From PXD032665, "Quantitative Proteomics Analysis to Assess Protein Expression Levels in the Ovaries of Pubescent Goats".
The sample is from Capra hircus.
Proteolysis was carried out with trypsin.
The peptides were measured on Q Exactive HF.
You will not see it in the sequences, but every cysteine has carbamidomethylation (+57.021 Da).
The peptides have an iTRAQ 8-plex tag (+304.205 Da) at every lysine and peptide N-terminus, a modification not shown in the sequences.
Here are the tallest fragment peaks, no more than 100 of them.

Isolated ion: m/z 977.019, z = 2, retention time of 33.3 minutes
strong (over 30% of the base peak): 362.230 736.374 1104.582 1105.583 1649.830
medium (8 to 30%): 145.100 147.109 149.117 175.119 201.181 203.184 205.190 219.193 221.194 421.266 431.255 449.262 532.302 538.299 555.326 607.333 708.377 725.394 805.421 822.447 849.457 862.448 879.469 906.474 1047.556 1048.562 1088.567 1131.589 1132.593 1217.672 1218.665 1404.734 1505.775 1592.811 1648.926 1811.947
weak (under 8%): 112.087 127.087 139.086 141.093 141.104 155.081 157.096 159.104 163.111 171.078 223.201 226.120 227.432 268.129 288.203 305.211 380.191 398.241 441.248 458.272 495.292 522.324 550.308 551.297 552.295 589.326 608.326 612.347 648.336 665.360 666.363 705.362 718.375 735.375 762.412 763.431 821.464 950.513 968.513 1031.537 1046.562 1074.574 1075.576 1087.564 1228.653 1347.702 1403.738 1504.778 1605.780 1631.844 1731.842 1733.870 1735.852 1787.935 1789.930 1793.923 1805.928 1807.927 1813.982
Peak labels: [(175.119, "y1"), (288.203, "y2"), (458.272, "y4"), (555.326, "y5"), (612.347, "y6"), (725.394, "y7"), (822.447, "y8"), (879.469, "y9"), (950.513, "y10"), (1047.556, "y11"), (1104.582, "y12"), (1217.672, "y13"), (1403.738, "y15"), (1504.778, "y16"), (362.230, "b1"), (449.262, "b2"), (550.308, "b3"), (607.333, "b4"), (736.374, "b5"), (849.457, "b6"), (906.474, "b7"), (1074.574, "b9"), (1131.589, "b10"), (1228.653, "b11"), (441.248, "y4-17"), (538.299, "y5-17"), (708.377, "y7-17"), (805.421, "y8-17"), (862.448, "y9-17"), (1087.564, "y12-17"), (431.255, "b2-18"), (532.302, "b3-18"), (589.326, "b4-18"), (718.375, "b5-18"), (421.266, "a2"), (522.324, "a3"), (821.464, "a6"), (968.513, "prec-17(2+)"), (127.087, "internal-GP-28"), (155.081, "internal-GP"), (171.078, "internal-P[Oxidation]G"), (226.120, "internal-GPA"), (268.129, "internal-GPP[Oxidation]"), (112.087, "immonium R-17"), (305.211, "tag ion"), (1075.576, "b9 isotope"), (1105.583, "y12 isotope"), (1132.593, "b10 isotope")]
Likeliest peptide: GSTGEIGPAGPP[Oxidation]GPP[Oxidation]GLR
Probability correct: 75%
Observed mass: 1952.023 Da